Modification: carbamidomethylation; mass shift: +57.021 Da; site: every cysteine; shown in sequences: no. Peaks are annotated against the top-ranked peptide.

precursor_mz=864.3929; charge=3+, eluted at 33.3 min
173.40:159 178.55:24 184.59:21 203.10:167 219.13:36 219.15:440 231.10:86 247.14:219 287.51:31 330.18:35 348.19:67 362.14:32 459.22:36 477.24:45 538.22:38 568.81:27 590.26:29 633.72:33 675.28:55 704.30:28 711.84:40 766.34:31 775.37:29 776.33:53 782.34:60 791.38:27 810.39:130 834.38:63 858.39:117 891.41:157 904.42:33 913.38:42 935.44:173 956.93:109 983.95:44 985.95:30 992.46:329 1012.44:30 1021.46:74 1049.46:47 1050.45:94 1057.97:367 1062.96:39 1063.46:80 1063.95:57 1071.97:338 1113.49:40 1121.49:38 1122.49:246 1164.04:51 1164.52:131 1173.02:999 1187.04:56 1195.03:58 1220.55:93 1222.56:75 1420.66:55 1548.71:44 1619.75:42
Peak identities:
y2+ +PS: 203.10
y5+ +YGD: 538.22
y6+ +H: 675.28
y7+ +T: 776.33
y8+ +H: 913.38
y9+ +H: 1050.45
y11+ +GL: 1220.55
y13+ +SL: 1420.66
y14+ +Q: 1548.71
y15+ +A: 1619.75
y15++: 810.39
y17++ +SY: 935.44
y18++ +N: 992.46
y19++ +M: 1057.97
y20++ +E: 1122.49
y21++ +T: 1173.02
y21+++: 782.34
y22++ +V: 1222.56
b2+ +FV: 247.14
b3+ +T: 348.19
b4+ +E: 477.24
b21++: 1195.03
y14-NH3++: 766.34
y18-NH3++: 983.95
y19-NH3++: 1049.46
y20-H2O++: 1113.49
y21-NH3++: 1164.52
b3-H2O+: 330.18
b4-H2O+: 459.22
b5-H2O+: 590.26
b6-H2O+: 704.30
a2+: 219.15
prec-H2O+++: 858.39
TE internal: 231.10
TEM internal: 362.14
Suggested sequence: FVTEMNSYAQSLGLHHTHYGDPS
Confidence: 99%
Could also be: n/a
Molecular formula: C114H163N31O37S | Calculated mass: 2590.1547 Da | Precursor error: +0.8 ppm | Intensity explained: 74% | Protein: D-alanyl-D-alanine carboxypeptidase (FEAC_08450, A0A0D8FWD0) | Protein's organism: Ferrimicrobium acidiphilum | Neutral mass: 2590.157 Da | Peptide ends: one end was not made by the enzyme | Stretches of unproven order: S7-Y8, S11-L12, G13-L14, Y19-D21, P22-S23

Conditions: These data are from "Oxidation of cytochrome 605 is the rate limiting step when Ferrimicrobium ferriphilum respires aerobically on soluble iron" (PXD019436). Origin (species): Ferrimicrobium acidiphilum DSM 19497. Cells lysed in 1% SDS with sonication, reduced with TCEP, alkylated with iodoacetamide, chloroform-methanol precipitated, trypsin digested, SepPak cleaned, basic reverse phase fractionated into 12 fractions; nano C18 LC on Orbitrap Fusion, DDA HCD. The sample: run type: fraction series; strain: DSM 19497; material: cells; fraction: basic reverse phase fraction 03. Enzyme used for proteolysis: trypsin. Fragmentation was carried out by HCD, with Orbitrap Fusion as the instrument.